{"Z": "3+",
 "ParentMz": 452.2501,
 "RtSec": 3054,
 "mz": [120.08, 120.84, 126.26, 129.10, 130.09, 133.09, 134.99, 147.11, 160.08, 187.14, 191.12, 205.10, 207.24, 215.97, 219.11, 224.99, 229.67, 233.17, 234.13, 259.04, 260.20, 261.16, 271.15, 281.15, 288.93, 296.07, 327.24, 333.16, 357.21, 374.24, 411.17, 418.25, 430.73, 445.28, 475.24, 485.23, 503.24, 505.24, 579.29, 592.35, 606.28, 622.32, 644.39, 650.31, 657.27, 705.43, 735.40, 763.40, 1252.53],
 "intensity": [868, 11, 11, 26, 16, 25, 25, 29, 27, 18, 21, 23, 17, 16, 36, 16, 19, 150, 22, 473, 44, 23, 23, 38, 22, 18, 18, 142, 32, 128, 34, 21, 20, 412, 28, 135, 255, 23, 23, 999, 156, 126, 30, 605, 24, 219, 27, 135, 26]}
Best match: NRMTFLFANLK
Assignment confidence: secure
Calculated mass: 1353.7227 Da
Error: +4.2 ppm
Explained intensity: 79%
Bonds covered: 8 of 10
Protein's organism: Homo sapiens
Observed mass: 1353.728 Da
Order not fixed by the main ion series: N1-R2, M3-T4
Fragment matches: 592.35 is y5; 120.08 is imm(F); 650.31 is b5; 445.28 is y4; 503.24 is b4; 705.43 is y6; 233.17 is internal FL-CO; 333.16 is internal FAN; 485.23 is b4-H2O; 763.40 is b6; 374.24 is y3; 622.32 is a5; 260.20 is y2; 219.11 is internal FA; 357.21 is y3-NH3; 147.11 is y1; 735.40 is a6; 129.10 is y1-H2O; 261.16 is internal FL; 271.15 is b2; 418.25 is y7-NH3^2+; 191.12 is internal FA-CO; 130.09 is y1-NH3

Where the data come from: Species of origin: Homo sapiens. Proteins were subjected to digestion with trypsin. The spectra were recorded with HCD fragmentation.